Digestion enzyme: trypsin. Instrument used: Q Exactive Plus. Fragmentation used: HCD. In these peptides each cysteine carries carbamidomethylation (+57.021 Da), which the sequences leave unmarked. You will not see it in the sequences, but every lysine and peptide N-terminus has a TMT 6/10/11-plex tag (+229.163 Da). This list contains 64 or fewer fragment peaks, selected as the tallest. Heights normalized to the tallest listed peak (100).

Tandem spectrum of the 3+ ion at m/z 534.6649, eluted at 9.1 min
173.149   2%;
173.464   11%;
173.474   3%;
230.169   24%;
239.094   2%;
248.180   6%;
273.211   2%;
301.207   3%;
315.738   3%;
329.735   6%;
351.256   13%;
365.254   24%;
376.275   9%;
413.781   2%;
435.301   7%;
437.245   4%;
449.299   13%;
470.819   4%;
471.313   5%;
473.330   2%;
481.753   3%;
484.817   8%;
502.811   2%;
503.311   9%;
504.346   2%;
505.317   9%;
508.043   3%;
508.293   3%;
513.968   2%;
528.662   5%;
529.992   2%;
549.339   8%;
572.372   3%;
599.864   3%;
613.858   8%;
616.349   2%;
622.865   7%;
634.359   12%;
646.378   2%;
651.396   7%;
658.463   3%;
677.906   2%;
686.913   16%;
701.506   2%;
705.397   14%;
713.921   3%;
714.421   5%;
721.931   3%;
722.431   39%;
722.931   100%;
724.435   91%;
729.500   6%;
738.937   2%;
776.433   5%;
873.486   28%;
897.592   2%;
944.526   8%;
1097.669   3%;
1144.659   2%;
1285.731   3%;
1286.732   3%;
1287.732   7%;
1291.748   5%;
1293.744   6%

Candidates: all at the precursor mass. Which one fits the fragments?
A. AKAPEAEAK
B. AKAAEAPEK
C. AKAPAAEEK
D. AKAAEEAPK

C, that is, AKAPAAEEK. The counts of b and y ions that match are 13 for A, 14 for B, 21 for C and 12 for D.

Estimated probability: 99%
Peak assignments: {"tag ion": 230.17, "a1+": 273.21, "b1+": 301.21, "b2++": 329.74, "b3++": 365.25, "y1+": 376.28, "b4++": 413.78, "y6++": 437.25, "b5++": 449.30, "b6++": 484.82, "y2+": 505.32, "prec-H2O+++": 528.66, "b7++": 549.34, "b8++": 613.86, "y3-H2O+": 616.35, "y3+": 634.36, "y8++": 651.40, "b2+": 658.46, "a3+": 701.51, "y4+": 705.40, "b3+": 729.50, "y5+": 776.43, "y6+": 873.49, "b5+": 897.59, "y7+": 944.53, "b7+": 1097.67}